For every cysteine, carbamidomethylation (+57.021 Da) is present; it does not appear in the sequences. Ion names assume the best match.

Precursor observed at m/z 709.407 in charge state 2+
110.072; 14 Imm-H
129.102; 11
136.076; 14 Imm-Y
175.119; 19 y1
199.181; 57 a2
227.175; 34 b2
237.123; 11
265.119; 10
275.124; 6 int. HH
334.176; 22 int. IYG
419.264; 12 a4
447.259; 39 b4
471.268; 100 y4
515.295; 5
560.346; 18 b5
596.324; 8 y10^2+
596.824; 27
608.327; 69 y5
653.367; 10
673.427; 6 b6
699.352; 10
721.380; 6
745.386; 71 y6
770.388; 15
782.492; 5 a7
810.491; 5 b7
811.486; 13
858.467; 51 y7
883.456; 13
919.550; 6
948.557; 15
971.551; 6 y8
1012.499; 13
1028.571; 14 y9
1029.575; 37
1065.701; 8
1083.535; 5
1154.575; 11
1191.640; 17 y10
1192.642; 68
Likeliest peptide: IIYGILHHPAQR
Assignment confidence: firm
Other candidates: none
PTMs: none
Calculated mass: 1416.7990 Da
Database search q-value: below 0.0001
Protein: Uncharacterized protein (SMACR_02856, A0A8S8ZPR3)
Residues: 507-518
Residues the ladder does not order: P9-Q11

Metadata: Derived from Sordaria macrospora. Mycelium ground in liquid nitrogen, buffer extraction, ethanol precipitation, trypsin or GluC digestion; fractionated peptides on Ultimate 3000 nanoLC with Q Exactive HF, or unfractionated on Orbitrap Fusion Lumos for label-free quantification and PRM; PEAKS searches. Proteolysis: trypsin.